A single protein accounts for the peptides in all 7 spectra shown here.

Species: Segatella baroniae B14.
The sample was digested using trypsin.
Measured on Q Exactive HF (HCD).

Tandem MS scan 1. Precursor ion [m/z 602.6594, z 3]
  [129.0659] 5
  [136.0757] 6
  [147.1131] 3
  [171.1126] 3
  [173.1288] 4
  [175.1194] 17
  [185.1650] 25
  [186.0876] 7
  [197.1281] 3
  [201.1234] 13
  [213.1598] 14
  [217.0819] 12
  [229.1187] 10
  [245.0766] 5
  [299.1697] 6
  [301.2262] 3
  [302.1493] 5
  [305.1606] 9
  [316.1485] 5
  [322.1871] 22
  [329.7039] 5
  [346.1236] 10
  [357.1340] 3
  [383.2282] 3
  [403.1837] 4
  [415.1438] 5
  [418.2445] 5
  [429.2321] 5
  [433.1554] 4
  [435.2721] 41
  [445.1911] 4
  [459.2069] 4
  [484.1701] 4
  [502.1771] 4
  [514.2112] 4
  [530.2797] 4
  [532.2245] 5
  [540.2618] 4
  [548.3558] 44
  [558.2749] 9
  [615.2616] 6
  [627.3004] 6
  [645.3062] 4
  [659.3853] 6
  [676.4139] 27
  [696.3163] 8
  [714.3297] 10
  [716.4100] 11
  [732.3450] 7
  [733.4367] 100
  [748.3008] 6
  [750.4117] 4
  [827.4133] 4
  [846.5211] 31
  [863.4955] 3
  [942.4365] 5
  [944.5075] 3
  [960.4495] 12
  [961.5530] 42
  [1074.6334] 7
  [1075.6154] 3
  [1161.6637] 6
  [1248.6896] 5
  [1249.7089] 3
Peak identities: y1 = 175.1194, y2 = 322.1871, y3 = 435.2721, y4 = 548.3558, y5 = 676.4139, y6 = 733.4367, y7 = 846.5211, y8 = 961.5530, y9 = 1074.6334, y10 = 1161.6637, y11 = 1248.6896, b2 = 213.1598, b4 = 429.2321, b5 = 558.2749, b6 = 645.3062, b7 = 732.3450, b9 = 960.4495, y2-NH3 = 305.1606, y3-NH3 = 418.2445, y5-NH3 = 659.3853, y6-NH3 = 716.4100, b5-H2O = 540.2618, b6-H2O = 627.3004, b7-H2O = 714.3297, b8-H2O = 827.4133, b9-H2O = 942.4365, a2 = 185.1650, a5 = 530.2797, int(LG) = 171.1126, int(VT-CO) = 173.1288, int(GQ) = 186.0876, int(VT) = 201.1234, int(TD) = 217.0819, int(ID) = 229.1187, int(DE) = 245.0766, int(LGQ) = 299.1697, int(VTD) = 316.1485, int(TDE) = 346.1236, int(SSID) = 403.1837, int(TDES) = 433.1554, int(VTDE) = 445.1911
Sequences that fit:
1. IVTDESSIDLGQILFR | 99%

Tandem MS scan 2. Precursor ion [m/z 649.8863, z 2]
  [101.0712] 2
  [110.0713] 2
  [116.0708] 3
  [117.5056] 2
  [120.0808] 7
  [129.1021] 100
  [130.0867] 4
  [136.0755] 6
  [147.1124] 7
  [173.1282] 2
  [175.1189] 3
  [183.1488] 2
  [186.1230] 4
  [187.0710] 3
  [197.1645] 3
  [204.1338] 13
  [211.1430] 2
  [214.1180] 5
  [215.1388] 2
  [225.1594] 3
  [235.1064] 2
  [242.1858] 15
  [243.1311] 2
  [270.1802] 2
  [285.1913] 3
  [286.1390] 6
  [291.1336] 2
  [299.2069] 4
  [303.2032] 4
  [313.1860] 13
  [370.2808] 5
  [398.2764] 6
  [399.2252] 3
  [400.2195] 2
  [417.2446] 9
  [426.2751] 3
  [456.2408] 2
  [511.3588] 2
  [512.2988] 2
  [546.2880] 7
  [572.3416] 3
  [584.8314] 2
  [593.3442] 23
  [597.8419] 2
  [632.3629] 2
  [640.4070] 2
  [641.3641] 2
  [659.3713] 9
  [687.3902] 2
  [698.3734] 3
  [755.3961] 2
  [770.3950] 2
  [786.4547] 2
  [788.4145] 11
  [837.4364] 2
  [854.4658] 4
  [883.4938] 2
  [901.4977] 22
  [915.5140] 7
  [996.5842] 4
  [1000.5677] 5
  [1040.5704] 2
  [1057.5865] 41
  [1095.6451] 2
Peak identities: y1 = 147.1124, y2 = 204.1338, y3 = 303.2032, y4 = 417.2446, y5 = 546.2880, y6 = 659.3713, y7 = 788.4145, y8 = 901.4977, y9 = 1000.5677, y10 = 1057.5865, y11^2+ = 593.3442, b2 = 242.1858, b3 = 299.2069, b4 = 398.2764, b5 = 511.3588, b6 = 640.4070, b10 = 1095.6451, y1-H2O = 129.1021, y1-NH3 = 130.0867, y2-H2O = 186.1230, y3-H2O = 285.1913, y4-NH3 = 400.2195, y8-H2O = 883.4938, y10-NH3 = 1040.5704, y11-NH3^2+ = 584.8314, b2-NH3 = 225.1594, a4 = 370.2808, int(NV) = 214.1180, int(LE-CO) = 215.1388, int(LE) = 243.1311, int(GVL) = 270.1802, int(GVLE) = 399.2252
Sequences that fit:
1. LKGVLELENVGK | 99%

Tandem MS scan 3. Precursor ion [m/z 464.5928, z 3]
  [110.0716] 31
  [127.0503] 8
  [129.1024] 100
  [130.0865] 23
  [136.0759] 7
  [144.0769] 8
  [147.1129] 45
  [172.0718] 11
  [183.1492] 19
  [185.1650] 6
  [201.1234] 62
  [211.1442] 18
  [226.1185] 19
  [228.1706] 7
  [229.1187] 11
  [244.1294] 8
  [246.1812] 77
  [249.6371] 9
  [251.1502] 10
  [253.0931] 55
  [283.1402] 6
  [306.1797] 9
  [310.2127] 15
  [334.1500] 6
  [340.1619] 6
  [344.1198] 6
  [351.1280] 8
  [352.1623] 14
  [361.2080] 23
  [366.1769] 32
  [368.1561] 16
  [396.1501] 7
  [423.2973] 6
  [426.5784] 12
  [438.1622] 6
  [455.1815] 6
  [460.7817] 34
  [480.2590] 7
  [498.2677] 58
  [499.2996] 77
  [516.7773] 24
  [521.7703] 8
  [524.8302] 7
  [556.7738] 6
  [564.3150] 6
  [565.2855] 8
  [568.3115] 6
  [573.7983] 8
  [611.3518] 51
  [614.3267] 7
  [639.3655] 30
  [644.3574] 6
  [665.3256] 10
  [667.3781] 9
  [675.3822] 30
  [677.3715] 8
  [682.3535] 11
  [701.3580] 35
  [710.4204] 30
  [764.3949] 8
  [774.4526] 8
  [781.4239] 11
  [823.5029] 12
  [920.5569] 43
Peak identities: y1 = 147.1129, y2 = 246.1812, y3 = 361.2080, y4 = 498.2677, y4^2+ = 249.6371, y5 = 611.3518, y5^2+ = 306.1797, y6 = 710.4204, y7 = 823.5029, y8 = 920.5569, y8^2+ = 460.7817, y9^2+ = 524.8302, y12^2+ = 639.3655, y12^3+ = 426.5784, b2 = 172.0718, b4 = 344.1198, b7 = 682.3535, b8 = 781.4239, b11^2+ = 573.7983, y1-H2O = 129.1024, y1-NH3 = 130.0865, y2-H2O = 228.1706, y4-H2O = 480.2590, b7-NH3 = 665.3256, b8-NH3 = 764.3949, b11-NH3^2+ = 565.2855, b12-H2O^2+ = 614.3267, a2 = 144.0769, int(PL-CO) = 183.1492, int(PL) = 211.1442, int(DK) = 244.1294, int(IH) = 251.1502, int(HD) = 253.0931, int(PLV) = 310.2127, int(HDV) = 352.1623, int(IHD) = 366.1769, int(PLVI) = 423.2973, int(PLVIHD) = 675.3822, immonium H = 110.0716
Sequences that fit:
1. NGGDKPLVIHDVK | 99%

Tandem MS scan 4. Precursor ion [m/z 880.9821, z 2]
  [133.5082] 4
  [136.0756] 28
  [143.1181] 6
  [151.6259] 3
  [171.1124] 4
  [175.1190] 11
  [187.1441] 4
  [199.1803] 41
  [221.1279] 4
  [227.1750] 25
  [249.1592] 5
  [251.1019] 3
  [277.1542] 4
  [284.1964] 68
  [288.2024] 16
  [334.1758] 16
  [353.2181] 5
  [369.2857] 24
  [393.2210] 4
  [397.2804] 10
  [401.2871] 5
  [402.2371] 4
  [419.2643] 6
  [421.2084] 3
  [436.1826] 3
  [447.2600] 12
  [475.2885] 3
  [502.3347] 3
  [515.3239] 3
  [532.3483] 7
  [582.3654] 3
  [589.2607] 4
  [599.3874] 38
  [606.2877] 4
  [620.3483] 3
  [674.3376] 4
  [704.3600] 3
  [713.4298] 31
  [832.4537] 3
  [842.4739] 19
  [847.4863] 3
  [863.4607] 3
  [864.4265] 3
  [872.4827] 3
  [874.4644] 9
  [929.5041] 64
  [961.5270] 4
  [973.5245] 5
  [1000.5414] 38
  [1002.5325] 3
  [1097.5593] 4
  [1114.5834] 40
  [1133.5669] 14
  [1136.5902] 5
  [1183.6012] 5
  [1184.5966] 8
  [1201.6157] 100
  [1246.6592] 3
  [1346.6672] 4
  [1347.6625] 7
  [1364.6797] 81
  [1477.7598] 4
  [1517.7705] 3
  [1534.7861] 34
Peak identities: y1 = 175.1190, y2 = 288.2024, y3 = 401.2871, y4 = 502.3347, y5 = 599.3874, y6 = 713.4298, y7 = 842.4739, y8 = 929.5041, y9 = 1000.5414, y10 = 1114.5834, y11 = 1201.6157, y12 = 1364.6797, y13 = 1477.7598, y14 = 1534.7861, b2 = 227.1750, b3 = 284.1964, b4 = 397.2804, b8 = 832.4537, y5-NH3 = 582.3654, y10-NH3 = 1097.5593, y11-H2O = 1183.6012, y11-NH3 = 1184.5966, y12-H2O = 1346.6672, y12-NH3 = 1347.6625, y14-NH3 = 1517.7705, a2 = 199.1803, a4 = 369.2857, int(IG-CO) = 143.1181, int(IG) = 171.1124, int(LY-CO) = 249.1592, int(YS) = 251.1019, int(LY) = 277.1542, int(GLY) = 334.1758, int(GLYS) = 421.2084, int(YSNA) = 436.1826, int(IGLY) = 447.2600, immonium Y = 136.0756
Sequences that fit:
1. LIGLYSNASENPTILR | 99%

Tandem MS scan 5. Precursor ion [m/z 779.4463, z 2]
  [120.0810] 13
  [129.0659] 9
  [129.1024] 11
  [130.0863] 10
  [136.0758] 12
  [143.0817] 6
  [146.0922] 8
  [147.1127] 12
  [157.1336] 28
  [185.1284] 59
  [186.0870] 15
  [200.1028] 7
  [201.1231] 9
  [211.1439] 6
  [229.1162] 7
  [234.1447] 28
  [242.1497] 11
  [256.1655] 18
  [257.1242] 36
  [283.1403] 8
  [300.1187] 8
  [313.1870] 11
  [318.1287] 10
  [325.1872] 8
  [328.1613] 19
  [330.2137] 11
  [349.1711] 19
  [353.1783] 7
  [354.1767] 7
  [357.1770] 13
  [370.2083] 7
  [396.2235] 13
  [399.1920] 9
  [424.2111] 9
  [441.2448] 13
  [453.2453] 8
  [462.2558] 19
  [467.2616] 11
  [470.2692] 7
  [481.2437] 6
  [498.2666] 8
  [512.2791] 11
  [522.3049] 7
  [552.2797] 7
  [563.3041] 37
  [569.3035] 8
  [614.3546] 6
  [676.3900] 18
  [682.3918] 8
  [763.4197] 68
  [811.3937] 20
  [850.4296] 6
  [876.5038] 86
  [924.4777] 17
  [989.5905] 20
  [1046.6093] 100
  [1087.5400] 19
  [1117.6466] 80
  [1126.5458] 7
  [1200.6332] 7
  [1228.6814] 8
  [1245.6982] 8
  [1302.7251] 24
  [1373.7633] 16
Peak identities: y1 = 147.1127, y2 = 234.1447, y3 = 349.1711, y4 = 462.2558, y5 = 563.3041, y6 = 676.3900, y7 = 763.4197, y8 = 876.5038, y9 = 989.5905, y10 = 1046.6093, y11 = 1117.6466, y12 = 1245.6982, y13 = 1302.7251, y14 = 1373.7633, b2 = 185.1284, b3 = 256.1655, b4 = 313.1870, b5 = 441.2448, b6 = 512.2791, b7 = 569.3035, b8 = 682.3918, y1-H2O = 129.1024, y1-NH3 = 130.0863, y12-NH3 = 1228.6814, y12-H2O^2+ = 614.3546, b7-NH3 = 552.2797, a2 = 157.1336, int(AG) = 129.0659, int(AA) = 143.0817, int(GQ) = 186.0870, int(QA) = 200.1028, int(IS) = 201.1231, int(LD) = 229.1162, int(AGI) = 242.1497, int(AGQ) = 257.1242, int(AAGQ) = 328.1613, int(QAGI) = 370.2083
Sequences that fit:
1. LAAGQAGIISLTLDSK | 99%

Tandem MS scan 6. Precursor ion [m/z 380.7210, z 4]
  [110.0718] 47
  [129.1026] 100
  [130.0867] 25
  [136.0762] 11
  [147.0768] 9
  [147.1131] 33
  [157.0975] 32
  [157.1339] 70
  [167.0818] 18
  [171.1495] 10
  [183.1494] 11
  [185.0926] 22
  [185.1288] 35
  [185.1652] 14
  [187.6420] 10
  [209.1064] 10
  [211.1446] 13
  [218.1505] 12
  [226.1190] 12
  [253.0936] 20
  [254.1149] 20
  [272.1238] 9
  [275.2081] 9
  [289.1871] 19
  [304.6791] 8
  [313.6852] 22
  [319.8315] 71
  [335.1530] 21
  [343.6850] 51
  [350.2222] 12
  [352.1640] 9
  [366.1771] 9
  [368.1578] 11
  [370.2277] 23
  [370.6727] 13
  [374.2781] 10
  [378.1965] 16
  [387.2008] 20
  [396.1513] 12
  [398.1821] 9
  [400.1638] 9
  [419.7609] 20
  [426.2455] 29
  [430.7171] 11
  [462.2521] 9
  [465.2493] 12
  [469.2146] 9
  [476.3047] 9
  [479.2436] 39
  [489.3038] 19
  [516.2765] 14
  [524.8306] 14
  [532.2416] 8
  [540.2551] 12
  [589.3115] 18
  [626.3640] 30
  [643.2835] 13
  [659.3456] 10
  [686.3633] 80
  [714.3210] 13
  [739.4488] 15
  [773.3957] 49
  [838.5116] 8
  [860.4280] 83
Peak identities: y1 = 147.1131, y2 = 275.2081, y3 = 374.2781, y3^2+ = 187.6420, y4 = 489.3038, y5 = 626.3640, y5^2+ = 313.6852, y6 = 739.4488, y6^2+ = 370.2277, y7 = 838.5116, y7^2+ = 419.7609, y8^2+ = 476.3047, y9^2+ = 524.8306, y9^3+ = 350.2222, y1-H2O = 129.1026, y1-NH3 = 130.0867, y5-H2O^2+ = 304.6791, int(HDV) = 352.1640, int(IHD) = 366.1771, int(VIHD) = 465.2493, immonium H = 110.0718
Sequences that fit:
1. NGGDKPLVIHDVKK | 99%
Likely co-fragmented peptide: IAPSSPYHAAK/3 at m/z 381.20, with b2 = 185.1288, y2 = 218.1505, y3 = 289.1871, y4 = 426.2455, y5 = 589.3115, y6 = 686.3633, y7 = 773.3957, y8 = 860.4280

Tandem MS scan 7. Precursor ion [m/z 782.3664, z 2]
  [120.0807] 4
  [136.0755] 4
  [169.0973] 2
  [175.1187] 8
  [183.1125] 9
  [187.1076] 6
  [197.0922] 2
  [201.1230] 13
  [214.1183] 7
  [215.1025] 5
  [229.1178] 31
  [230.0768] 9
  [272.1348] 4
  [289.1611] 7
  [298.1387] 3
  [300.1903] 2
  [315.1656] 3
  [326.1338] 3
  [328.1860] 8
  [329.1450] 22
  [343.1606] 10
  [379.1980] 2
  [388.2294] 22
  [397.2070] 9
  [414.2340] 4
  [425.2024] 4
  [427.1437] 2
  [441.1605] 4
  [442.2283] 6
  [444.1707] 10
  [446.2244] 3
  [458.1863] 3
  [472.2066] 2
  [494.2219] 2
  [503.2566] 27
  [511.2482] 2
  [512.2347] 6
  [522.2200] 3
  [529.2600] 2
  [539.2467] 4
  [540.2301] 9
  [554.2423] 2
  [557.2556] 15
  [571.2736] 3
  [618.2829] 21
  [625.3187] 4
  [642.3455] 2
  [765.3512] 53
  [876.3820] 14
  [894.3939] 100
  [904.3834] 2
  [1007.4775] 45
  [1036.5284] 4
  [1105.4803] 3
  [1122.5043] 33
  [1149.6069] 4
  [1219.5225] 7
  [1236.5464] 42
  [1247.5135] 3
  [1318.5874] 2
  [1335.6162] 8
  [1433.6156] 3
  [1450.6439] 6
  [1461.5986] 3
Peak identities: y1 = 175.1187, y2 = 289.1611, y3 = 388.2294, y4 = 503.2566, y5 = 618.2829, y6 = 765.3512, y7 = 894.3939, y8 = 1007.4775, y9 = 1122.5043, y10 = 1236.5464, y11 = 1335.6162, y12 = 1450.6439, b2 = 229.1178, b3 = 328.1860, b4 = 442.2283, b5 = 557.2556, y2-NH3 = 272.1348, y7-H2O = 876.3820, y9-NH3 = 1105.4803, y10-NH3 = 1219.5225, y11-NH3 = 1318.5874, y12-NH3 = 1433.6156, b4-NH3 = 425.2024, b5-H2O = 539.2467, b5-NH3 = 540.2301, a2 = 201.1230, a3 = 300.1903, a4 = 414.2340, a5 = 529.2600, int(DV-CO) = 187.1076, int(VN) = 214.1183, int(DV) = 215.1025, int(ND) = 230.0768, int(DVN) = 329.1450, int(NDI) = 343.1606, int(DVND) = 444.1707, int(NDIE) = 472.2066, immonium F = 120.0807
Sequences that fit:
1. LDVNDIEFDDVNR | 99%

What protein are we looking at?
HYDIN/VesB/CFA65-like Ig-like domain-containing protein (PBR_1633, D8DVM6).

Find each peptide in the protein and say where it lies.
IVTDESSIDLGQILFR (24-39), NGGDKPLVIHDVK (50-62), NGGDKPLVIHDVKK (50-63), LIGLYSNASENPTILR (100-115), LDVNDIEFDDVNR (140-152), LAAGQAGIISLTLDSK (190-205), LKGVLELENVGK (276-287).

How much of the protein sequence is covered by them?
87/357 residues (24%).